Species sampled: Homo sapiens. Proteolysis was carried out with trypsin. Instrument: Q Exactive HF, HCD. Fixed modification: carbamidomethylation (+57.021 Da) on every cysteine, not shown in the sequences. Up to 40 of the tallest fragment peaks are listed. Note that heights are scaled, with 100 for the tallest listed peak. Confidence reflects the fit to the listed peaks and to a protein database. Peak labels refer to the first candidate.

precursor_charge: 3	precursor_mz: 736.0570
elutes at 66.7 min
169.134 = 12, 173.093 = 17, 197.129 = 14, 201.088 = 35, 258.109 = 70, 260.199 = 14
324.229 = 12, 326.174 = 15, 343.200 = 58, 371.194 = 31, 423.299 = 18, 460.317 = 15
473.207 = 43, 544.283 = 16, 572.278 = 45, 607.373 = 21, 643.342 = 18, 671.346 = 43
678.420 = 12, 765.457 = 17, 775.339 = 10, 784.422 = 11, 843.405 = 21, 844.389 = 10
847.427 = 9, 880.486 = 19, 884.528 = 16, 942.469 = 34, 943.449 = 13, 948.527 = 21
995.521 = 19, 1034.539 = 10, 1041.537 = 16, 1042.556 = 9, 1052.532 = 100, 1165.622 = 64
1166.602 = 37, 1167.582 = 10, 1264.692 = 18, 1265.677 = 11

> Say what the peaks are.
internal PV-CO: 169.134
a2+: 173.093
internal PV: 197.129
b2+: 201.088
b3+: 258.109
y2+: 260.199
internal PVE: 326.174
a4+: 343.200
b4+: 371.194
y4+: 460.317
internal PVEM[+15.9949]: 473.207
internal PVEM[+15.9949]V: 572.278
internal PVEM[+15.9949]VV: 671.346
y6+: 678.420
y7+: 765.457
b8+: 843.405
y8+: 880.486
b9+: 942.469
y9+: 995.521
y10-H2O+: 1034.539
b10+: 1041.537
y10+: 1052.532
y11+: 1165.622
y12+: 1264.692

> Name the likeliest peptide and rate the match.
AEGIPVEM[+15.9949]VVIGDDSAFTVLK (99%)

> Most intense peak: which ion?
At m/z 1052.532: y10+, corresponding to the last 10 residues (GDDSAFTVLK), charge 1+.